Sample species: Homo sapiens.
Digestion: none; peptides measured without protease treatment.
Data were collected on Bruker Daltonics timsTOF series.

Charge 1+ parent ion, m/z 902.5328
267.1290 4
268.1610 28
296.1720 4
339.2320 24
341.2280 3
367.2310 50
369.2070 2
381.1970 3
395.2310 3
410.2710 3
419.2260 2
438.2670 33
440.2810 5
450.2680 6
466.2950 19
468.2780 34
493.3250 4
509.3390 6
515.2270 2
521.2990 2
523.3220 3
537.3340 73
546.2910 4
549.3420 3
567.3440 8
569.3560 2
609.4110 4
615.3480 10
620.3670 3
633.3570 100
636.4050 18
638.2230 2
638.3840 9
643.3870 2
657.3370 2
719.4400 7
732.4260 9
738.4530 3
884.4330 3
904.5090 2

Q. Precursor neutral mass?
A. 901.526 Da [(m/z − 1.00728) × 1].

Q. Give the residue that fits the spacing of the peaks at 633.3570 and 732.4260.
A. Observed 99.0690, residue mass 99.0684, matched to valine (V).

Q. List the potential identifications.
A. VAVPVAVTF (confidence 85%); VPAVVTAVF (confidence 15%)
More than one sequence is compatible with the scan.

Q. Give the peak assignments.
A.
267.1290,y2
633.3570,y6
732.4260,y7
367.2310,b4
466.2950,b5
537.3340,b6
636.4050,b7
419.2260,y4-H2O
615.3480,y6-H2O
719.4400,b8-H2O
339.2320,a4
509.3390,a6
268.1610,int(AVP)
468.2780,int(PVAVT)

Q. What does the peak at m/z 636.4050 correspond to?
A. For m/z 636.4050, the assignment is b7: the first 7 residues (VAVPVAV), charge 1+.

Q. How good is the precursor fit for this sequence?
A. Calc. m/z 902.5346, error -2.0 ppm.